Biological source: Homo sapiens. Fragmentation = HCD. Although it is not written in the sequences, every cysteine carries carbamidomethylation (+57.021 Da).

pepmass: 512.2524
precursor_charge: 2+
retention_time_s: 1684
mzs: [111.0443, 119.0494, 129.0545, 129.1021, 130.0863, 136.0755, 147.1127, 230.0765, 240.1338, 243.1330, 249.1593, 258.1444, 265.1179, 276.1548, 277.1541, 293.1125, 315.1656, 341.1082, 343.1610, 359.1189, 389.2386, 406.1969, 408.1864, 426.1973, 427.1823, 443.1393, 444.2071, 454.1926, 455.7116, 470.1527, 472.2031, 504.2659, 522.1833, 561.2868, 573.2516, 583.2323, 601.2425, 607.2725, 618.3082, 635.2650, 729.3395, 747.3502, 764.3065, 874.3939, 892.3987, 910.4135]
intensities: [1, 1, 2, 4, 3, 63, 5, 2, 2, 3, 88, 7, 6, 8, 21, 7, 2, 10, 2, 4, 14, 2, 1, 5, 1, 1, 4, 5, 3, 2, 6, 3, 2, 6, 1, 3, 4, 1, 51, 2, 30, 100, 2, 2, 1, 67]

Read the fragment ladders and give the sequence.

The 2+ precursor at m/z 512.2524 corresponds to a neutral mass of 1022.490 Da.

y series, read from the C-terminus, beginning at water plus a proton (19.018):
y1 147.1127: +128.0949 = K
y2 276.1548: +129.0421 = E
y3 389.2386: +113.0838 = L/I
y4 504.2659: +115.0273 = D
y5 561.2868: +57.0209 = G
y6 618.3082: +57.0214 = G
y7 747.3502: +129.0420 = possibly E
y8 910.4135: +163.0633 = Y
Last y ion to whole peptide (MH+): 113.08 = L/I

b series, N-terminal residue first, counted from a proton (1.007):
b2 277.1541: +276.1468 = a gap that fits L/I + Y (order open)
b3 406.1969: +129.0428 = possibly E
b 635.2650: +229.0681 = a gap that fits D + N (order open)
Last b -> MH+ - H2O (whole peptide): 370.22 = residues not identified by this step

Result: LY[129.0428 Da]GGDLEK, incomplete where a mass is shown. L is written for L/I.

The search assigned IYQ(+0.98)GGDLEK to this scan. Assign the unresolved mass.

Q(+0.98) weighs 129.043, for the gap of 129.0428.
Its calculated mass is 1022.492 Da, and the precursor gives 1022.490.

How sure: 0.99
Fragment annotation:
- y7, 747.35
- a2, 249.16
- y8, 910.41
- imm. Y, 136.08
- y6, 618.31
- y7-H2O, 729.34
- b2, 277.15
- y3, 389.24
- y2, 276.15
- YQ(+0.98) internal, 293.11
- y2-H2O, 258.14
- YQ(+0.98)-CO internal, 265.12
- y5, 561.29
- y1, 147.11
- Q(+0.98)GGD internal, 359.12
- y1-H2O, 129.10
- y4, 504.27
- LE internal, 243.13
- y8++, 455.71
- y1-NH3, 130.09
- GGDL internal, 343.16
- GGD internal, 230.08
- b6, 635.27
- b3, 406.20
- y8-H2O, 892.40
- a6, 607.27